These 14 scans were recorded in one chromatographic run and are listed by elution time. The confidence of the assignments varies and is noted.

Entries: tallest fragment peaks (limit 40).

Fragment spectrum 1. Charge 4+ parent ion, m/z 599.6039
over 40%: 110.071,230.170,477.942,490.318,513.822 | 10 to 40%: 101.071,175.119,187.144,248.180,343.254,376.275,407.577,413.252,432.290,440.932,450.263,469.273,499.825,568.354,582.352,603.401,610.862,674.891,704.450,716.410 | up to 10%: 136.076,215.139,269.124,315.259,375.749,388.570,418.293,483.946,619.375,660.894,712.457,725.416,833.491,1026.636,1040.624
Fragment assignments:
  376.275 y1+ +K(tmt)
  490.318 y3+ +GG
  603.401 y4+ +L
  704.450 y5+ +T
  833.491 y6+ +E
  375.749 b2++ +(tmt)-K(tmt)Y
  432.290 b3++ +L
  1026.636 b4+ +Y
  513.822 b4++
  582.352 b5++ +H
  388.570 b5+++
  610.862 b6++ +G
  407.577 b6+++
  674.891 b7++ +Q
  450.263 b7+++
  725.416 b8++ +T
  483.946 b8+++
  716.410 b8-H2O++
  187.144 internal TL-CO
  215.139 internal TL
  101.071 imm(Q)
  110.071 imm(H)
  136.076 imm(Y)
  230.170 intact tag
Proposed peptides:
1. (tmt)-K(tmt)YLYHGQTLETLGGK(tmt) (prob. 99%)
Backbone bonds with an ion: 12 of 14

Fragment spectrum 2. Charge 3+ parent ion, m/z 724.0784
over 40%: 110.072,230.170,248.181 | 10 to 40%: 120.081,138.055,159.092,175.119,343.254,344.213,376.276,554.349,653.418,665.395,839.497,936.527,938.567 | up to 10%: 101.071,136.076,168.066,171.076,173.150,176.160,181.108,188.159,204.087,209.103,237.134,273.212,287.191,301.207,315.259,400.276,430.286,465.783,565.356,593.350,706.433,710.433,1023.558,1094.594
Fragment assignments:
  175.119 y1+ +R
  287.191 y5++
  710.433 y6+ +H
  936.527 y8+ +PE
  1023.558 y9+ +S
  1094.594 y10+ +A
  344.213 b1+ +(tmt)-N
  554.349 b3+ +PL
  653.418 b4+ +V
  839.497 b5+ +W
  938.567 b6+ +V
  181.108 internal HA-CO
  209.103 internal HA
  237.134 internal VH
  110.072 imm(H)
  159.092 imm(W)
  230.170 intact tag
Proposed peptides:
1. (tmt)-NPLVWVHASPEHVVVTR selected as M+1 (prob. 99%)
Backbone bonds with an ion: 11 of 16

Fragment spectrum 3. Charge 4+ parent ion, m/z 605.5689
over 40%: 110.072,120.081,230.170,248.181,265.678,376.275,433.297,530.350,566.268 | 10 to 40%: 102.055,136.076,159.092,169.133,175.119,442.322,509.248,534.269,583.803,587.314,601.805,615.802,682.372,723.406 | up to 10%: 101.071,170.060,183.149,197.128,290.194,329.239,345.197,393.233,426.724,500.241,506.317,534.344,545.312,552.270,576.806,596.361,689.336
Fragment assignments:
  376.275 y1+ +K(tmt)
  433.297 y2+ +G
  530.350 y3+ +P
  265.678 y3++
  345.197 b1+ +(tmt)-D
  545.312 b3+ +VT
  682.372 b4+ +H
  509.248 b7++ +STM(ox)
  566.268 b8++ +N
  615.802 b9++ +V
  689.336 b10++ +F
  426.724 b6-H2O++
  500.241 b7-H2O++
  169.133 internal PV-CO
  197.128 internal PV
  102.055 imm(E)
  110.072 imm(H)
  120.081 imm(F)
  159.092 imm(W)
  230.170 intact tag
Proposed peptides:
1. (tmt)-DVTHSTM(ox)NVFWEPVPGK(tmt) selected as M+1 (prob. 95%)
Backbone bonds with an ion: 10 of 16

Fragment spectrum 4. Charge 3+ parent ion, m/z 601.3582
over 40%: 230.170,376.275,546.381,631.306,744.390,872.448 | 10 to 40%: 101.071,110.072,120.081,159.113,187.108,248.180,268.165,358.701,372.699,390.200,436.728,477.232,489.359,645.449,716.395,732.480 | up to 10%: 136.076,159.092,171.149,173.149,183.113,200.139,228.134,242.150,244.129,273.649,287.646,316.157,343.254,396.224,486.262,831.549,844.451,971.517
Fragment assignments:
  376.275 y1+ +K(tmt)
  489.359 y2+ +I
  546.381 y3+ +G
  645.449 y4+ +V
  732.480 y5+ +S
  831.549 y6+ +V
  390.200 b1+ +(tmt)-C(cam)
  477.232 b2+ +S
  631.306 b4+ +PG
  744.390 b5+ +I
  872.448 b6+ +Q
  971.517 b7+ +V
  716.395 a5+
  844.451 a6+
  159.113 internal VS-CO
  187.108 internal VS
  200.139 internal QV-CO
  228.134 internal QV
  242.150 internal IQ
  244.129 internal SVG
  268.165 internal PGI
  396.224 internal PGIQ
  101.071 imm(Q)
  230.170 intact tag
Proposed peptides:
1. (tmt)-C(cam)SPGIQVVSVGIK(tmt) (prob. 99%)
Backbone bonds with an ion: 11 of 12

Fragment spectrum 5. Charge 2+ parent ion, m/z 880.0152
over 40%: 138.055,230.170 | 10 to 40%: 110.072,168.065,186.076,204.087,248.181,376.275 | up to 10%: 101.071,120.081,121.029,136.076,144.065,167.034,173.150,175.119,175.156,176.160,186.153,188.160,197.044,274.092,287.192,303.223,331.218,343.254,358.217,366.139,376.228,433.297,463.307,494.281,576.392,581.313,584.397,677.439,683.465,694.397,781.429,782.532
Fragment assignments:
  376.275 y1+ +K(tmt)
  463.307 y2+ +S
  576.392 y3+ +L
  677.439 y4+ +T
  331.218 b1+ +(tmt)-T
  494.281 b2+ +Y
  581.313 b3+ +S
  694.397 b4+ +L
  781.429 b5+ +S
  303.223 a1+
  136.076 imm(Y)
  230.170 intact tag
Proposed peptides:
1. (tmt)-TYSLSSTLTLSK(tmt) (prob. 90%)
Backbone bonds with an ion: 9 of 11

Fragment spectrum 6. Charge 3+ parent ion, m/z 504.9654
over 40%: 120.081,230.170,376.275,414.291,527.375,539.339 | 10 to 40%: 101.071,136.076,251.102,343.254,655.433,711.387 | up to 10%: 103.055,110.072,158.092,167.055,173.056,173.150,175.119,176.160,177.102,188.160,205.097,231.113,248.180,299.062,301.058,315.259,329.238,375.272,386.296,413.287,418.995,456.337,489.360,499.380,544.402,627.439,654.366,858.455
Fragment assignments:
  376.275 y1+ +K(tmt)
  539.339 y2+ +Y
  654.366 y3+ +N(deam)
  711.387 y4+ +G
  858.455 y5+ +F
  343.254 b1+ +(tmt)-L
  414.291 b2+ +A
  527.375 b3+ +I
  655.433 b4+ +Q
  315.259 a1+
  386.296 a2+
  499.380 a3+
  627.439 a4+
  173.056 internal GN(deam)
  177.102 internal FG-CO
  205.097 internal FG
  101.071 imm(Q)
  120.081 imm(F)
  136.076 imm(Y)
  230.170 intact tag
Proposed peptides:
1. (tmt)-LAIQFGN(deam)YK(tmt) (prob. 99%)
Backbone bonds with an ion: 8 of 8

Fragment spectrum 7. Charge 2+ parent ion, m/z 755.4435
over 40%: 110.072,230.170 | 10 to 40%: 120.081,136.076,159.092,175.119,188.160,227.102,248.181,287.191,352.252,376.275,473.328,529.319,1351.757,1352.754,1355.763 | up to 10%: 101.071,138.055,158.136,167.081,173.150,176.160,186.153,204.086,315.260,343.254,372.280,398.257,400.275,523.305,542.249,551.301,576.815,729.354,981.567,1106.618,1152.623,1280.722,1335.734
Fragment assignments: no ion series assigned
Proposed peptides: unknown

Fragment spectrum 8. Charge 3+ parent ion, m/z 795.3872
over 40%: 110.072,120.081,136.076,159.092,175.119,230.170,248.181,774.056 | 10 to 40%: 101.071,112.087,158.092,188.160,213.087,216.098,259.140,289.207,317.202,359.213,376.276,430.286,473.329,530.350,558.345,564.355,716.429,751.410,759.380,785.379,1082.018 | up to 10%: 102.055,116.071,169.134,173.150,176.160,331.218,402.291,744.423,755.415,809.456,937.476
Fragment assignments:
  175.119 y1+ +R
  751.410 y6+
  317.202 b1+ +(tmt)-S
  430.286 b2+ +L
  558.345 b3+ +Q
  744.423 b4+ +W
  158.092 y1-NH3+
  259.140 y2-NH3+
  289.207 a1+
  402.291 a2+
  530.350 a3+
  716.429 a4+
  774.056 precursor-CH4SO+++
  216.098 internal GGT
  101.071 imm(Q)
  112.087 imm(R-NH3)
  120.081 imm(F)
  136.076 imm(Y)
  159.092 imm(W)
  230.170 intact tag
Proposed peptides:
1. (tmt)-SLQWM(ox)AGGTFTGEALQYTR with a sodium ion in place of a proton (+21.982 Da) (unlocalised) (prob. 40%)

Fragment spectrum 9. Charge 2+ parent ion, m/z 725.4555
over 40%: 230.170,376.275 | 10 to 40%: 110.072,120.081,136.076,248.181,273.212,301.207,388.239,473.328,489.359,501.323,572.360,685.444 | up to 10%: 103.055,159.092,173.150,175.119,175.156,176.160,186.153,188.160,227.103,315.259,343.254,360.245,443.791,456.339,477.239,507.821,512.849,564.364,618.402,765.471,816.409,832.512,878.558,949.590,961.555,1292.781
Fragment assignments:
  376.275 y1+ +K(tmt)
  489.359 y2+ +I
  618.402 y3+ +E
  765.471 y4+ +F
  878.558 y5+ +L
  949.590 y6+ +A
  301.207 b1+ +(tmt)-A
  388.239 b2+ +S
  501.323 b3+ +I
  572.360 b4+ +A
  685.444 b5+ +L
  832.512 b6+ +F
  961.555 b7+ +E
  273.212 a1+
  360.245 a2+
  473.328 a3+
  120.081 imm(F)
  230.170 intact tag
Proposed peptides:
1. (tmt)-ASIALFEIK(tmt) (prob. 99%)
Backbone bonds with an ion: 8 of 8

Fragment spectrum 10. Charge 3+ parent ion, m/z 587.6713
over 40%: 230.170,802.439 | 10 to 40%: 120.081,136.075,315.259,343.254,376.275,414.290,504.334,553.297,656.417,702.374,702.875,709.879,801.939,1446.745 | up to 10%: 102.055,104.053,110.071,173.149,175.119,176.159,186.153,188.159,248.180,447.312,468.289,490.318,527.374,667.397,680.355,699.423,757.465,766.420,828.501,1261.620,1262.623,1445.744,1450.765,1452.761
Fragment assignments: no ion series assigned
Proposed peptides: unassigned

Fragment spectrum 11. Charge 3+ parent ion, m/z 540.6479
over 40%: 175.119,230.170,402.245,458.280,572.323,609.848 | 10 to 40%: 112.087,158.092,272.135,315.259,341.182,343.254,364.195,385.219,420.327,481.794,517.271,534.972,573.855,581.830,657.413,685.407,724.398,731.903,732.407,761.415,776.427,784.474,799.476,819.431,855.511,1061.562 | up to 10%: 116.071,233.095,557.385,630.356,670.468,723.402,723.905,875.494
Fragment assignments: no ion series assigned
Proposed peptides: unknown

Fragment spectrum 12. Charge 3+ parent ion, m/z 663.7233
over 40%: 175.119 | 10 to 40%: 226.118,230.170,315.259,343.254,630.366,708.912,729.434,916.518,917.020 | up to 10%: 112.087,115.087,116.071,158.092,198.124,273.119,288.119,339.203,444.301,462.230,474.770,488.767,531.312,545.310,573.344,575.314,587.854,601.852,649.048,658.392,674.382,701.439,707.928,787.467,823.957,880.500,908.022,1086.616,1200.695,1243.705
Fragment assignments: no ion series assigned
Proposed peptides: no peptide assigned

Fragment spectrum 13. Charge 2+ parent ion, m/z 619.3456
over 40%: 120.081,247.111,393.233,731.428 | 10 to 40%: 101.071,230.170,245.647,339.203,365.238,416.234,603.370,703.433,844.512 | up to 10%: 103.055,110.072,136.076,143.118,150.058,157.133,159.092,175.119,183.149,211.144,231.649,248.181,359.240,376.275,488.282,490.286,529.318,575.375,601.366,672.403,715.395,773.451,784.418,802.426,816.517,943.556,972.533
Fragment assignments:
  150.058 y1+ +M
  247.111 y2+ +P
  393.233 b1+ +(tmt)-Y
  490.286 b2+ +P
  603.370 b3+ +L
  731.428 b4+ +Q
  844.512 b5+ +L
  365.238 a1+
  575.375 a3+
  703.433 a4+
  816.517 a5+
  183.149 internal PL-CO
  211.144 internal PL
  339.203 internal PLQ
  101.071 imm(Q)
  120.081 imm(F)
  136.076 imm(Y)
  230.170 intact tag
Proposed peptides:
1. (tmt)-YPLQLFPM (prob. 99%)
Backbone bonds with an ion: 7 of 7

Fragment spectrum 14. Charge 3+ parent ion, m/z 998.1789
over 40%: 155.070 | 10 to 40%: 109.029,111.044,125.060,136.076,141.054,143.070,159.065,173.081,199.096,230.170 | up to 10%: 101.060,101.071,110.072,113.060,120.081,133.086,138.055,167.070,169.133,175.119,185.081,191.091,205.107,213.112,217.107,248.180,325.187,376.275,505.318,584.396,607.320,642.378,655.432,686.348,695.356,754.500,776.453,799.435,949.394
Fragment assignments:
  376.275 y1+ +K(tmt)
  505.318 y2+ +E
  642.378 y3+ +H
  949.394 b6+
  101.071 imm(Q)
  110.072 imm(H)
  136.076 imm(Y)
  230.170 intact tag
Proposed peptides:
1. (tmt)-M(ox)PC(cam)AEDYLSVVLNQLC(cam)VLHEK(tmt) (prob. 35%)

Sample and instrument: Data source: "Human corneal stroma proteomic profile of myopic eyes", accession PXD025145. The sample was sourced from Homo sapiens. The sample: run type: fraction series; material: corneal stroma tissue (surgical lenticule); clinical group: myopia; tmt channels: low myopia (3 pools) and high myopia (3 pools); fraction: fraction 14. For digestion, trypsin was used. Mass spectrometer: Q Exactive. Fragmentation method: HCD.